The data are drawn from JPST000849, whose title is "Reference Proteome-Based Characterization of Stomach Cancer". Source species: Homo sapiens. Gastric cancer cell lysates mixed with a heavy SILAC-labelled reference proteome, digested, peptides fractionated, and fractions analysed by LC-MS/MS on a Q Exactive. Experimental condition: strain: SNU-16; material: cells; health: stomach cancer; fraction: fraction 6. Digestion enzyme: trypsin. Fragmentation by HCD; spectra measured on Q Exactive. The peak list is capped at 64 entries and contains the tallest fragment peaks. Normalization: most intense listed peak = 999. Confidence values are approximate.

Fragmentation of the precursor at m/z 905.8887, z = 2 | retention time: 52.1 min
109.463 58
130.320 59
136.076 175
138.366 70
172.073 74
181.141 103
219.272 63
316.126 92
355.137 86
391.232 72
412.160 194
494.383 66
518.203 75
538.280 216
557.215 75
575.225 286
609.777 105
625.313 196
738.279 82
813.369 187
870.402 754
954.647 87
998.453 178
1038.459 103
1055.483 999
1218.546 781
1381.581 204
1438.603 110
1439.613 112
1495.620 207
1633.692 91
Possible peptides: {"GGGGSGGYYGQGGMSGGGWR[Label:13C(6)]": "99%"}
Calculated mass: 1809.7585 Da
Bond coverage: 12 of 19
From protein: Heterogeneous nuclear ribonucleoprotein H3 (HNRNPH3, P31942)
Species: Homo sapiens
Residues the ladder does not order: G4-S5, G13-M14, G16-W19
Identified fragments: 136.076 Imm-Y; 172.073 b3+; 181.141 y1+; 316.126 b5+; 355.137 b6-H2O+; 412.160 b7-H2O+; 538.280 y5+; 575.225 b8-H2O+; 609.777 y12++; 625.313 y6+; 738.279 b9-H2O+; 813.369 y8+; 870.402 y9+; 998.453 y10+; 1038.459 y11-NH3+; 1055.483 y11+; 1218.546 y12+; 1381.581 y13+; 1438.603 y14+; 1439.613 y14+ M+1; 1495.620 y15+